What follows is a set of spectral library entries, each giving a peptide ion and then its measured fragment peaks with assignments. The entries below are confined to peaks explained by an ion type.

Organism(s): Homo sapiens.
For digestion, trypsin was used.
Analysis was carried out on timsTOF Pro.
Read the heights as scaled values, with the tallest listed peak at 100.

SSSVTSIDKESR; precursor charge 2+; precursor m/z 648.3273
244.094	4	b3-H2O
262.106	5	b3
343.162	3	b4-H2O
417.719	5	y7(2+)
468.245	5	y8(2+)
517.776	8	y9(2+)
549.251	6	b6
561.296	8	y10(2+)
634.314	19	y5
639.315	6	prec-H2O(2+)
747.406	12	y6
834.429	31	y7
905.455	2	b9
935.477	48	y8
1034.539	6	y9
1295.647	100	prec
How sure: almost certain, 99%